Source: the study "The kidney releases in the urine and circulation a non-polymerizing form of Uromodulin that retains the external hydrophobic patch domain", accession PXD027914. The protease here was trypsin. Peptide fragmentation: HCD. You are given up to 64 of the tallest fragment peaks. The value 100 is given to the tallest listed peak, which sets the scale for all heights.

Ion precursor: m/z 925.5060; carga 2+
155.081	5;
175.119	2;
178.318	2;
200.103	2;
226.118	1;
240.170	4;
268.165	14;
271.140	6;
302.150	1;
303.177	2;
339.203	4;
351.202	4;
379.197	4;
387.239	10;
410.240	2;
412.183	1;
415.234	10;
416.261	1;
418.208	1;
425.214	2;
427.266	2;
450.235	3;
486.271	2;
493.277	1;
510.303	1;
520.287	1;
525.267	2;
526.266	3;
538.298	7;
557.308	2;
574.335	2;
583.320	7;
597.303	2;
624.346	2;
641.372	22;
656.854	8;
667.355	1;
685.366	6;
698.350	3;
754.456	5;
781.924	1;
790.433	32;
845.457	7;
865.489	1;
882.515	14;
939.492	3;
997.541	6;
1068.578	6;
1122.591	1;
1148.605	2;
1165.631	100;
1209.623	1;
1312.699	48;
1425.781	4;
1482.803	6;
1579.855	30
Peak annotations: 155.081: internal PG | 175.119: y1 | 200.103: internal AQ | 226.118: internal QP | 268.165: internal PGI | 271.140: b3 | 303.177: y2 | 339.203: internal QLP | 412.183: internal PADQ | 415.234: internal PGIF | 416.261: y3 | 425.214: b5 | 510.303: a6 | 520.287: b6-18 | 525.267: internal PADQL | 538.298: b6 | 583.320: y10^2+ | 624.346: y5-17 | 641.372: y5 | 656.854: y11^2+ | 667.355: b7-18 | 685.366: b7 | 754.456: y6 | 781.924: y14-17^2+ | 790.433: y14^2+ | 845.457: y15-18^2+ | 865.489: y7-17 | 882.515: y7 | 997.541: y8 | 1068.578: y9 | 1148.605: y10-17 | 1165.631: y10 | 1209.623: b12 | 1312.699: y11 | 1425.781: y12 | 1482.803: y13 | 1579.855: y14
Top candidate: AAQPGIFPADQLPQLQR
Conf.: strong
Lower-ranked matches: none close
Theoretical neutral mass: 1848.9846 Da; Mass error: +6.9 ppm; Bond coverage: 13 of 16; Neutral mass: 1848.997 Da; Order not shown by the fragments: A1-Q3, P13-Q14